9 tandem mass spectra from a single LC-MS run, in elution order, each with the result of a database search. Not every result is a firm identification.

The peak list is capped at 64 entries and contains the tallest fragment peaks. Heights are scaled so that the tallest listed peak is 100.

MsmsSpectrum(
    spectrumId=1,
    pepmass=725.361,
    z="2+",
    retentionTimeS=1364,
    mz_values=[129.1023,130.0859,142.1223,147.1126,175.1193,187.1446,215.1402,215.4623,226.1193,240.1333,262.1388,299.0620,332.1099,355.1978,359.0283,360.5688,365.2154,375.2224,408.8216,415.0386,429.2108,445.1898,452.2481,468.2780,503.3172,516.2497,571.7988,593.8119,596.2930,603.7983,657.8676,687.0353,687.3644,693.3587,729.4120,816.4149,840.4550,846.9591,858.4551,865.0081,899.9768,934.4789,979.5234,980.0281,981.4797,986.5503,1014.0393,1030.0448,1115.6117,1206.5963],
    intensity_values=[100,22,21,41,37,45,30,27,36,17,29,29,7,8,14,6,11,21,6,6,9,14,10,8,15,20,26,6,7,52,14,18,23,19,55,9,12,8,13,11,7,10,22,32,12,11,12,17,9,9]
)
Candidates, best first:
#1 ATAPQTQHVSPM[Oxidation]R[Label:13C(6)15N(4)] [0.50]
Precursor neutral mass: 1448.707 Da
Peak identities:
429.2108	y3
516.2497	y4
981.4797	y8
1206.5963	y10
603.7983	y10²⁺
934.4789	b9
365.2154	y3-CH4SO
452.2481	y4-CH4SO
571.7988	y10-CH4SO²⁺
226.1193	b3-H2O
693.3587	prec-CH4SO²⁺

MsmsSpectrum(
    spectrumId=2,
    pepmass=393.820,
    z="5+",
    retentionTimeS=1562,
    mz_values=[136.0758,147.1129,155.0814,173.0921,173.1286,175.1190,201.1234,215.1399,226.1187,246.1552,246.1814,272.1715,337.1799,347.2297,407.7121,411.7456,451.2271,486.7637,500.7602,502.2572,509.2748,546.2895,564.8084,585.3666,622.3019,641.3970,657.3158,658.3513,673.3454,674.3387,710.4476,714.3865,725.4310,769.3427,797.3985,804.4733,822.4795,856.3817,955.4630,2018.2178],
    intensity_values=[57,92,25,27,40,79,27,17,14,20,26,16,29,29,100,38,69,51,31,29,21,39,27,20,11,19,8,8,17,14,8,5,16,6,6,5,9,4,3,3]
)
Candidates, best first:
#1 RAVSREDSQIPGAHLTVK as its M+1 isotope [0.90]
Precursor neutral mass: 1964.064 Da (M+1 peak)
Peak identities:
147.1129	y1
246.1814	y2
347.2297	y3
725.4310	y7
822.4795	y8
411.7456	y8²⁺
407.7121	b7²⁺
451.2271	b8²⁺
502.2572	b14³⁺
804.4733	y8-H2O
226.1187	int. PGA

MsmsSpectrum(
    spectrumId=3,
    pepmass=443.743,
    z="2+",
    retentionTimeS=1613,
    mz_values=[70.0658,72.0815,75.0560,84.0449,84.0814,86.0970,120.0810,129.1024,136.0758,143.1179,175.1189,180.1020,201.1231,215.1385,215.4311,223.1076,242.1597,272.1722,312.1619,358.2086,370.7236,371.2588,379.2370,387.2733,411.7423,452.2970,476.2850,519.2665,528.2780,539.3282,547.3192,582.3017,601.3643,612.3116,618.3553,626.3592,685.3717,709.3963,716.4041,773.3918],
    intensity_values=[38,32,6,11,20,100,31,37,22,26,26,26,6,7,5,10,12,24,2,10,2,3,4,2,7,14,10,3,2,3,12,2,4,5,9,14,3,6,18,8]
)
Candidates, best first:
#1 IM[Oxidation]SSPLSK[Label:13C(6)15N(2)] [0.75]
Precursor neutral mass: 885.471 Da
Peak identities:
242.1597	y2
452.2970	y4
539.3282	y5
626.3592	y6
773.3918	y7
709.3963	y7-CH4SO
411.7423	prec-CH4SO²⁺
70.0658	P immonium
86.0970	L/I immonium

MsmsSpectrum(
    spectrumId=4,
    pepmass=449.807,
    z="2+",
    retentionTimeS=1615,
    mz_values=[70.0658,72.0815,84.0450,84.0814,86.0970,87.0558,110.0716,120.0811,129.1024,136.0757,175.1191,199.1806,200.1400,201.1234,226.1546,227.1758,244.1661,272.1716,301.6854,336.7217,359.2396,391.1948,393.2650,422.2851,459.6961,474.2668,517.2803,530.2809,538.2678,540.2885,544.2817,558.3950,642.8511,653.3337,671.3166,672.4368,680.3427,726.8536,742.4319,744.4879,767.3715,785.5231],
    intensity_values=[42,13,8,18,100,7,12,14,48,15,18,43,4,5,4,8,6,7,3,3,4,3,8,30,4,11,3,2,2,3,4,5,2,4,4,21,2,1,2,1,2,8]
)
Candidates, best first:
#1 ILNK[Label:13C(6)15N(2)]PGLK[Label:13C(6)15N(2)] [0.70]
#2 LLNK[Label:13C(6)15N(2)]PGLK[Label:13C(6)15N(2)] [0.25]
I/L variants: identical fragment masses.
Precursor neutral mass: 897.599 Da
Peak identities (top candidate):
422.2851	y4
558.3950	y5
672.4368	y6
336.7217	y6²⁺
785.5231	y7
393.2650	y7²⁺
227.1758	b2
744.4879	b7
199.1806	a2
70.0658	P immonium
86.0970	L/I immonium
87.0558	N immonium

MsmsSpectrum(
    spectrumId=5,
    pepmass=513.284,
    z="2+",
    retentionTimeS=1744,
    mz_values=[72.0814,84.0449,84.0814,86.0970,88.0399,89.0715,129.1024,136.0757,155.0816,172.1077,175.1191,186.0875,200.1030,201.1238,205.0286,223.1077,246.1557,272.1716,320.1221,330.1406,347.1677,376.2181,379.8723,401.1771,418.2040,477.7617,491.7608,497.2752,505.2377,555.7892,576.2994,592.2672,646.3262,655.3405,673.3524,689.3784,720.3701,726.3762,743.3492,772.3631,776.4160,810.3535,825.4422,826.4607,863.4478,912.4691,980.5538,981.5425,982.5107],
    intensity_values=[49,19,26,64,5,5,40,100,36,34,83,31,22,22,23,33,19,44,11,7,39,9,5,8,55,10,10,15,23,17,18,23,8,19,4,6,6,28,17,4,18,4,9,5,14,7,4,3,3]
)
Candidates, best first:
#1 LSVAAQEAAR[Label:13C(6)15N(4)] [0.65]
Precursor neutral mass: 1024.553 Da
Peak identities:
655.3405	y6
726.3762	y7
825.4422	y8
912.4691	y9
201.1238	b2
72.0814	V immonium
84.0449	E-H2O immonium
86.0970	L/I immonium

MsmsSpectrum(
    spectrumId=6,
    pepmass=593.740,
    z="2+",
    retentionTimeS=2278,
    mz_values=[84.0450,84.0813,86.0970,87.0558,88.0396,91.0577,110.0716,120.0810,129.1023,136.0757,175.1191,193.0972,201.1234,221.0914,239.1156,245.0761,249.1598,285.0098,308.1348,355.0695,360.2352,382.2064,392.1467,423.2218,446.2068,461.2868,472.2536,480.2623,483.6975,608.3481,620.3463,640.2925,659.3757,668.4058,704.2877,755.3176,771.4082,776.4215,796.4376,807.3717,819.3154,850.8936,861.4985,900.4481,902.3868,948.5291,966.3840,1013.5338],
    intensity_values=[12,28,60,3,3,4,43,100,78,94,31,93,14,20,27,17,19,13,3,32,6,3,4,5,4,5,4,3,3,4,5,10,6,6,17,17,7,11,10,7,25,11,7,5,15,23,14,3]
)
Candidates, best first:
#1 GYFDEEM[Oxidation]NR[Label:13C(6)15N(4)] [0.35]
Precursor neutral mass: 1185.465 Da
Peak identities:
446.2068	y3
704.2877	y5
819.3154	y6
966.3840	y7
483.6975	y7²⁺
221.0914	b2
382.2064	y3-CH4SO
640.2925	y5-CH4SO
755.3176	y6-CH4SO
902.3868	y7-CH4SO
193.0972	a2
392.1467	int. FDE
84.0450	E-H2O immonium
87.0558	N immonium
88.0396	D immonium
120.0810	F immonium
136.0757	Y immonium

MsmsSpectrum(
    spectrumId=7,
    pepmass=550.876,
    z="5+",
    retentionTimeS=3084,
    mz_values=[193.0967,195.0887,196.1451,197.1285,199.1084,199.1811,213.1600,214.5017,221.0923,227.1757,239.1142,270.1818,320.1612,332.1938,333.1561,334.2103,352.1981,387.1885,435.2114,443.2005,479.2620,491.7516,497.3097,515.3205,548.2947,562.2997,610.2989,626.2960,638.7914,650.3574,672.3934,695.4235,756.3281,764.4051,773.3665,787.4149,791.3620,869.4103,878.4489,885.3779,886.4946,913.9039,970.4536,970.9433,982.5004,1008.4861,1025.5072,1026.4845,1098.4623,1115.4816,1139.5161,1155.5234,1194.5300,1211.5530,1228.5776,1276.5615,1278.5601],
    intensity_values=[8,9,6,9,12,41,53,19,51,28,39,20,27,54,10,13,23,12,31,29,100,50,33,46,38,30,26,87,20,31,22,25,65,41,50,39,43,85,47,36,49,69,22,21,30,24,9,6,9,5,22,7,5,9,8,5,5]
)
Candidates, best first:
#1 KLTATPTPLGGMTGFHMQTEDRTMK as its M+1 isotope [0.90]
Precursor neutral mass: 2749.344 Da (M+1 peak)
Peak identities:
1008.4861	y8
1139.5161	y9
1276.5615	y10
638.7914	y10²⁺
791.3620	y13²⁺
885.3779	y15²⁺
913.9039	y16²⁺
970.4536	y17²⁺
515.3205	b5
497.3097	b5-H2O

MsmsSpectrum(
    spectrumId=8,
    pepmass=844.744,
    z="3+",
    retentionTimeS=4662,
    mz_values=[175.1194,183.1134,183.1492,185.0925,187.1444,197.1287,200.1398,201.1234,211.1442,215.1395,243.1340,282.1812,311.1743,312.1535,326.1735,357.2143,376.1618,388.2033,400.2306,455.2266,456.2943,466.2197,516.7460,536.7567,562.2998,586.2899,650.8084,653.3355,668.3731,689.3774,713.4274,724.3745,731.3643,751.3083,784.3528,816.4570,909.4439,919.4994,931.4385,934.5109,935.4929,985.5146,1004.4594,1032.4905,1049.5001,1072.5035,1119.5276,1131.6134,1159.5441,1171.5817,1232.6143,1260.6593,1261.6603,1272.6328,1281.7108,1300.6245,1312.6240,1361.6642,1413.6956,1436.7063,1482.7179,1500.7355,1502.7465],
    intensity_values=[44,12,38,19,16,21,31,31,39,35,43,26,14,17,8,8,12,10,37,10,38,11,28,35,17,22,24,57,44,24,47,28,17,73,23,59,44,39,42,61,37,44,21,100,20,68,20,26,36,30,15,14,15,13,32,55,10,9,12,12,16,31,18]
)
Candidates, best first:
#1 ADGPRPSLDYVELSPLAPSS[Phospho]PQR [0.80]
#2 ADGPRPSLDYVELSPLAPS[Phospho]SPQR [0.05]
Localization is not certain.
Precursor neutral mass: 2531.210 Da
Peak identities (top candidate):
175.1194	y1
400.2306	y3
751.3083	y6
376.1618	y6²⁺
1032.4905	y9
516.7460	y9²⁺
1119.5276	y10
1232.6143	y11
1361.6642	y12
909.4439	b9
455.2266	b9²⁺
1072.5035	b10
536.7567	b10²⁺
1171.5817	b11
586.2899	b11²⁺
1300.6245	b12
650.8084	b12²⁺
1413.6956	b13
1500.7355	b14
653.3355	y6-H3PO4
724.3745	y7-H3PO4
934.5109	y9-H3PO4
1482.7179	b14-H2O
183.1134	int. SL-H2O
183.1492	int. PL-CO
185.0925	int. PS
201.1234	int. SL
211.1442	int. PL
215.1395	int. EL-CO
243.1340	int. EL
282.1812	int. PLA

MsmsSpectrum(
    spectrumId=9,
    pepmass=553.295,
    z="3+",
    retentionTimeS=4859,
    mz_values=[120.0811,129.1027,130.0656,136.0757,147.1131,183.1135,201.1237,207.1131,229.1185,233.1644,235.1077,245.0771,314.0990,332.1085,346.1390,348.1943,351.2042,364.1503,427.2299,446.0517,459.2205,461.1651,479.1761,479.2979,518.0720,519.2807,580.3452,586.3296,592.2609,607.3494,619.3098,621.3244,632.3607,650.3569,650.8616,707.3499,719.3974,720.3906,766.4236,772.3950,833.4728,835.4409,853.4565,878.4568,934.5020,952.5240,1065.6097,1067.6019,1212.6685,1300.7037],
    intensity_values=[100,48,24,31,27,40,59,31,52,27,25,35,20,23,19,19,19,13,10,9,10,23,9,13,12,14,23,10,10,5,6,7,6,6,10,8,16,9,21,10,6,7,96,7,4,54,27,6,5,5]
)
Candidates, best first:
#1 LDESFLVSWTKGFK as its M+1 isotope [0.99]
Precursor neutral mass: 1656.863 Da (M+1 peak)
Peak identities:
147.1131	y1
351.2042	y3
479.2979	y4
580.3452	y5
766.4236	y6
853.4565	y7
427.2299	y7²⁺
952.5240	y8
1065.6097	y9
1212.6685	y10
650.3569	y11²⁺
772.3950	y13²⁺
229.1185	b2
592.2609	b5
129.1027	y1-H2O
835.4409	y7-H2O
201.1237	a2
207.1131	int. SF-CO
235.1077	int. SF
245.0771	int. DE
314.0990	int. DES-H2O
332.1085	int. DES
346.1390	int. ESF-H2O
348.1943	int. SFL
364.1503	int. ESF
479.1761	int. DESF
120.0811	F immonium
650.8616	y11²⁺+i

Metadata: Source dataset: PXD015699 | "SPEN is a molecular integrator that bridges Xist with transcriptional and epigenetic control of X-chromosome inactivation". Sample from Mus musculus. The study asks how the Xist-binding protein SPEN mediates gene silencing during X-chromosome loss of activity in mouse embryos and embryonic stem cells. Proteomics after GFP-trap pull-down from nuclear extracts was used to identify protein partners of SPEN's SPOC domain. Digestion enzyme: trypsin. Which instrument and fragmentation? Q Exactive HF-X and HCD.